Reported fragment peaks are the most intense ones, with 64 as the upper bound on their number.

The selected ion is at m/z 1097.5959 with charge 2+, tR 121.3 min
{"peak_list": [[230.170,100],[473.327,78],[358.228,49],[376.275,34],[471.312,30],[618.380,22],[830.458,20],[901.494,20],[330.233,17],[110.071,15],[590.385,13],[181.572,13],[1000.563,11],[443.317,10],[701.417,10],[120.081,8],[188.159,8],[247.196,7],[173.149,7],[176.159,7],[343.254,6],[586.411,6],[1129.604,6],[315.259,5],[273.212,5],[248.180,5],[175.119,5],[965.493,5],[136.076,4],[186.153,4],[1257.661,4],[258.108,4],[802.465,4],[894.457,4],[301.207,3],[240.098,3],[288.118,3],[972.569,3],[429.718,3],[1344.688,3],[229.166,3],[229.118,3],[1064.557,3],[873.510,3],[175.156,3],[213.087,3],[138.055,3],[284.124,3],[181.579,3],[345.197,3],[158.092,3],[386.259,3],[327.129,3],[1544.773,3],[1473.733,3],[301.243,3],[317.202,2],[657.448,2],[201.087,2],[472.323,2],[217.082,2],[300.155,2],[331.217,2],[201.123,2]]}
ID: (+229.16)-QLFM(+15.99)EAVEQSEALPK(+229.16)
Posterior probability: 0.99
Modifications: a TMT 6/10/11-plex tag on the N-terminus, oxidation on M4 and a TMT 6/10/11-plex tag on K15
Molecular formula: C92[13C]8H162N20[15N]2O30S
Calculated monoisotopic mass: 2193.1757 Da
Share of listed intensity explained: 77%
Bond coverage: 10 of 14
Protein match: Transport and Golgi organization 2 homolog (Tango2, P54797)
Species: Mus musculus
Stretches of unproven order: M4-E5, E8-E11
Assignments: 230.17 tag ion, 473.33 y2, 358.23 b1, 376.28 y1, 471.31 b2, 618.38 b3, 830.46 b5-CH4SO, 901.49 b6-CH4SO, 330.23 a1, 590.39 a3, 1000.56 b7-CH4SO, 443.32 a2, 701.42 b4-CH4SO, 120.08 immonium F, 586.41 y3, 1129.60 b8-CH4SO, 965.49 b6, 1257.66 b9-CH4SO, 258.11 int EQ, 894.46 b5, 240.10 int EQ-H2O, 288.12 int SEA, 1344.69 b10-CH4SO, 229.12 int VE, 1064.56 b7, 1544.77 b12-CH4SO, 1473.73 b11-CH4SO, 657.45 y4, 201.09 int EA, 217.08 int SE, 300.16 int EAV, 201.12 int VE-CO

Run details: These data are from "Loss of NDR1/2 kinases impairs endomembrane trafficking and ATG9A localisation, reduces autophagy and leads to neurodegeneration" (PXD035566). The sample comes from Mus musculus. Recorded for this sample: strain: C57BL/6J background; material: hippocampus; time: postnatal day 20; extract: total proteome (phospho-enrichment flow-through), high-pH reversed-phase fraction; tmt mix: 5 control and 5 Ndr1/2 double knockout hippocampi; fraction: high-pH fraction 4. Protease for the digest: trypsin. MS instrument: Orbitrap Eclipse | fragmentation: HCD.